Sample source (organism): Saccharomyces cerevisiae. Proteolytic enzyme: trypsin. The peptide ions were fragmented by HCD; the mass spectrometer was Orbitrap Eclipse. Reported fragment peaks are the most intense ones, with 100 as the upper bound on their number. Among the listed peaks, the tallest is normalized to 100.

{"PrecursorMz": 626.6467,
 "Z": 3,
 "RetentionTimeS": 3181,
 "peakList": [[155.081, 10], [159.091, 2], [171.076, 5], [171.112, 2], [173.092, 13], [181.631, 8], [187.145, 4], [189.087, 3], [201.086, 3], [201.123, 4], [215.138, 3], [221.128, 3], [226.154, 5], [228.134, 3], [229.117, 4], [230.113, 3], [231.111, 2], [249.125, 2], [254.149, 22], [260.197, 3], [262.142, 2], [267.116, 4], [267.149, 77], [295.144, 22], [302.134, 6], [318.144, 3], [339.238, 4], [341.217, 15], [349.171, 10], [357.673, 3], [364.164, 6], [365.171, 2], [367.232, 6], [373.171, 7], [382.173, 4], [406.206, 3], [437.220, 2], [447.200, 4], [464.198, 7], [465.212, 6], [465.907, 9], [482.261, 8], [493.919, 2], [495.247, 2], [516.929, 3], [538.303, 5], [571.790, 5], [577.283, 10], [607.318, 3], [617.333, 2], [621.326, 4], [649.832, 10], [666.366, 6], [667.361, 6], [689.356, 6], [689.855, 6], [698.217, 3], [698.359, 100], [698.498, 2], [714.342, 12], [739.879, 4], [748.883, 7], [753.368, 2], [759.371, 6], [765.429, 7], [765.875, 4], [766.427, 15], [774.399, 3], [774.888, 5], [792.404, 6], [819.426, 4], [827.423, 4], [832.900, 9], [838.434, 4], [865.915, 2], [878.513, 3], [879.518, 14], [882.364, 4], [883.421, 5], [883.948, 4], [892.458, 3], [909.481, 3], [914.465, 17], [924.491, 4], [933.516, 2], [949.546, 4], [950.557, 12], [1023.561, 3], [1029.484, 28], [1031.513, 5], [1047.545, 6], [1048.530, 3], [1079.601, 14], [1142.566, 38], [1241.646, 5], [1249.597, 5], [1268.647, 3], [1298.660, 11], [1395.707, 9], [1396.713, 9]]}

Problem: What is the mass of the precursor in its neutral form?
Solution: 1876.918 Da. Working: subtract the proton mass 1.00728 from the m/z, then multiply by 3.

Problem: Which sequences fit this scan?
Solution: FFSTPGVIDSLHLDSDK (very strong, 99%)

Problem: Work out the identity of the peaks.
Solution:
int. PG: 155.081
int. ST-H2O: 171.076
int. ST: 189.087
int. SL: 201.123
int. ID: 229.117
int. PGV: 254.149
y2+: 262.142
a2+: 267.149
b2+: 295.144
y3+: 349.171
y6++: 357.673
b3-H2O+: 364.164
int. PGVI: 367.232
b3+: 382.173
y4+: 464.198
b4-H2O+: 465.212
int. PGVID: 482.261
y10++: 571.790
y5+: 577.283
y11++: 621.326
y12++: 649.832
y13-H2O++: 689.356
y13-NH3++: 689.855
y13++: 698.359
y6+: 714.342
y14-H2O++: 739.879
y14++: 748.883
y15++: 792.404
y7+: 827.423
y8+: 914.465
y9+: 1029.484
y10+: 1142.566
y11+: 1241.646
y12+: 1298.660
y13+: 1395.707
b13-H2O+: 1396.713

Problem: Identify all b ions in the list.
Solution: b2 and b3.